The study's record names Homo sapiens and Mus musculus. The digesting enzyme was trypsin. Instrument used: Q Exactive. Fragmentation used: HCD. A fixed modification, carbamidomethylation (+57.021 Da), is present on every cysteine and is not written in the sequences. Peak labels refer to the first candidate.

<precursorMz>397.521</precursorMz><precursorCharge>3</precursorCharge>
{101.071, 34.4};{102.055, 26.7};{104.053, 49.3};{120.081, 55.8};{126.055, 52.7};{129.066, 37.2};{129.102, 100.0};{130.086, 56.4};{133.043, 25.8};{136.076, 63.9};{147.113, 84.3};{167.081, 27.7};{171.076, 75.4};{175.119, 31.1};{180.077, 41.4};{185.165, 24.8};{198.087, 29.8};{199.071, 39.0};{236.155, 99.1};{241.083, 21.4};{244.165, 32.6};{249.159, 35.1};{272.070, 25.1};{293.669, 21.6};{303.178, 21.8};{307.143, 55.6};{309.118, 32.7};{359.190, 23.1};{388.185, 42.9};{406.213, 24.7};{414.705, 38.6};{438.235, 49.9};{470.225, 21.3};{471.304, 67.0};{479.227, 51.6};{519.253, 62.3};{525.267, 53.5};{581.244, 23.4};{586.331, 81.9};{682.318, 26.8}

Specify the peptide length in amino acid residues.
Its length is 10 residues.

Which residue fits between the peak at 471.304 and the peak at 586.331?
Taking the difference yields 115.027, in agreement with aspartate (D), residue mass 115.027.

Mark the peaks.
147.113 = y1 +K, 244.165 = y2 +P, 471.304 = y4 +AR, 236.155 = y4++, 586.331 = y5 +D, 293.669 = y5++, 359.190 = y6++ +M, 129.102 = y1-H2O, 130.086 = y1-NH3, 414.705 = y7-H2O++, 479.227 = y8-NH3++, 199.071 = b2-H2O, 102.055 = a1, 101.071 = immonium Q, 104.053 = immonium M

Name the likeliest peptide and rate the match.
ESQEMDARPK
How sure: confident, 99%

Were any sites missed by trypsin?
The peptide contains none.

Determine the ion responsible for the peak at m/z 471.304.
The m/z 471.304 peak is y4, meaning the last 4 residues (ARPK), charge 1+.